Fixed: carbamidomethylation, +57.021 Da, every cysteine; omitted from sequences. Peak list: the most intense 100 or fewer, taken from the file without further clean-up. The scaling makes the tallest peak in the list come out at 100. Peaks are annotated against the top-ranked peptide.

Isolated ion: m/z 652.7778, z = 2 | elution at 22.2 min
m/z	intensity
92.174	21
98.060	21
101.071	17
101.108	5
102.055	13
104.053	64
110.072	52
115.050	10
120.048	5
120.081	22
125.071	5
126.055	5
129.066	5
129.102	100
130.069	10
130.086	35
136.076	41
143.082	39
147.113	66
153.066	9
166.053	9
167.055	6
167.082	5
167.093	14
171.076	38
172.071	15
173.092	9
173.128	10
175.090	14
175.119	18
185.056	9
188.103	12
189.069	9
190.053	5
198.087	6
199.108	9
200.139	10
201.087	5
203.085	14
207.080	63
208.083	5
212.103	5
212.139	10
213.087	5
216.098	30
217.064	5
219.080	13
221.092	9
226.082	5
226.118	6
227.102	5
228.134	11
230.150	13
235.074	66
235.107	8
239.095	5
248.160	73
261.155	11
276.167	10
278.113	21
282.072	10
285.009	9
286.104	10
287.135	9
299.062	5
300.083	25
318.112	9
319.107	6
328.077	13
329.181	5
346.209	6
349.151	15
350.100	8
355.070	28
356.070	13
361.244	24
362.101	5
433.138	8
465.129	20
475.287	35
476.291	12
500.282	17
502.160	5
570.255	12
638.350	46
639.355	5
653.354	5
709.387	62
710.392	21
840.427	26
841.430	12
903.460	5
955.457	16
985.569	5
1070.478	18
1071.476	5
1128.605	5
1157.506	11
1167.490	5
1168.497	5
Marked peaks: 147.113 y1, 248.160 y2, 361.244 y3, 475.287 y4, 638.350 y5, 709.387 y6, 840.427 y7, 955.457 y8, 1070.478 y9, 1157.506 y10, 235.074 b2, 350.100 b3, 465.129 b4, 129.102 y1-H2O, 130.086 y1-NH3, 230.150 y2-H2O, 570.255 y10-H2O++, 171.076 b2-CH4SO, 217.064 b2-H2O, 286.104 b3-CH4SO, 120.048 a1, 207.080 a2, 175.090 internal-MA-CO, 200.139 internal-NL-CO, 203.085 internal-MA, 228.134 internal-NL, 235.107 internal-AY, 278.113 internal-YN, 318.112 internal-DMA, 329.181 internal-NLT, 349.151 internal-AYN, 362.101 internal-DDM, 433.138 internal-DDMA, 101.108 Imm-K, 104.053 Imm-M, 136.076 Imm-Y, 208.083 a2 iso1, 476.291 y4 iso1, 639.355 y5 iso1, 710.392 y6 iso1, 841.430 y7 iso1, 1071.476 y9 iso1
Candidate: M(ox)SDDMAYNLTK
Estimated confidence: secure
Lower-ranked matches: none in contention
Elemental formula: C53H85N13O21S2; Theoretical neutral mass: 1303.5424 Da; Precursor mass error: -1.1 ppm; Intensity explained: 61%; Bond coverage: 10 of 10; Source protein: Immunogenic protein (VSAL_I1229, B6EJP9); Taxon: Aliivibrio salmonicida; Observed mass: 1303.541 Da; Order not fixed by the main ion series: none

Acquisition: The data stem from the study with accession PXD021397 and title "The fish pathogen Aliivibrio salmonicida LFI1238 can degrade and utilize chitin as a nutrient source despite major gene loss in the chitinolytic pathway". The sample was taken from Aliivibrio salmonicida LFI1238. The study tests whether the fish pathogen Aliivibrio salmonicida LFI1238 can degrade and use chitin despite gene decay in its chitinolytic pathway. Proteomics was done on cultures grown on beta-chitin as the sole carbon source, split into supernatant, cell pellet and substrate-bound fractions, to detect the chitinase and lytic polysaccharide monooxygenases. Recorded for this sample: strain: LFI1238; medium: minimal medium with 1% beta-chitin as sole carbon source; time: mid-exponential phase. Proteolysis was carried out with trypsin. Instrument = Q Exactive; fragmentation = HCD.